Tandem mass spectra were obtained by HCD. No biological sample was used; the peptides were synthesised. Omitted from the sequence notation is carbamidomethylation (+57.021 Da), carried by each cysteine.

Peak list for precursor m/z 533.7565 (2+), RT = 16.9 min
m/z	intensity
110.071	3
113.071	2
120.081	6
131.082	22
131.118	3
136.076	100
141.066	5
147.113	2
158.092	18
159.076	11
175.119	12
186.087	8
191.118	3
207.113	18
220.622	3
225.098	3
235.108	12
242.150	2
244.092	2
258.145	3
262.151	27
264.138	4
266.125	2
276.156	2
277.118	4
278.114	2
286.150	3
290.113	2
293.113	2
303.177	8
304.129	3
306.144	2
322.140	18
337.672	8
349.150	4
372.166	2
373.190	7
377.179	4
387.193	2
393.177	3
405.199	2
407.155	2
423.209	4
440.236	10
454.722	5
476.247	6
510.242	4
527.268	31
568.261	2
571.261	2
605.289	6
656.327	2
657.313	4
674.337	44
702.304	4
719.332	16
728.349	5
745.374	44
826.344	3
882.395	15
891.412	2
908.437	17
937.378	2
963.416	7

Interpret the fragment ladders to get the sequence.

Converting the precursor at m/z 533.7565 (2+) to neutral mass gives 1065.498 Da.

The y ladder begins at 19.018 (water plus a proton) and is read from the C-terminus:
y1 175.119: +156.101 = R
y2 303.177: +128.058 = Q
y3 440.236: +137.059 = H
y4 527.268: +87.032 = S
y5 674.337: +147.069 = F
y6 745.374: +71.037 = A
y7 908.437: +163.063 = Y
The whole peptide (MH+) lies 158.07 above the last y ion, matching possibly A + S, or G + T

b ions in order from the N-terminus, measured from a proton (1.007):
b2 159.076: +158.069 = possibly A + S, or G + T
b3 322.140: +163.064 = Y
b4 393.177: +71.037 = A

Result: (158.069 Da)YAFSHQR, incomplete where a mass is shown.

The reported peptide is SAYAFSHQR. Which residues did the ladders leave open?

- SA: calculated 158.069, observed 158.069
Calculated mass 1065.499 Da; observed 1065.498 Da.

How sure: confident
Fragment annotation: immonium H = 110.071 | immonium F = 120.081 | a2 = 131.082 | immonium Y = 136.076 | b2-H2O = 141.066 | y1-NH3 = 158.092 | b2 = 159.076 | y1 = 175.119 | internal AY-CO = 207.113 | internal SH = 225.098 | internal AY = 235.108 | y4^2 = 264.138 | internal HQ = 266.125 | y2-NH3 = 286.150 | y2 = 303.177 | b3-H2O = 304.129 | internal AYA = 306.144 | b3 = 322.140 | y5^2 = 337.672 | internal FSH = 372.166 | y6^2 = 373.190 | b4 = 393.177 | y3-NH3 = 423.209 | y3 = 440.236 | y7^2 = 454.722 | y4-NH3 = 510.242 | y4 = 527.268 | y5-H2O = 656.327 | y5-NH3 = 657.313 | y5 = 674.337 | y6-NH3 = 728.349 | y6 = 745.374 | y7-NH3 = 891.412 | y7 = 908.437
Apparently also in the isolation window: NAYNEVDSR, 2+, precursor 534.24. Ions: b2 = 186.087 | y2 = 262.151 | b3 = 349.150 | y3 = 377.179 | y4 = 476.247 | y5 = 605.289 | y6 = 719.332 | y7 = 882.395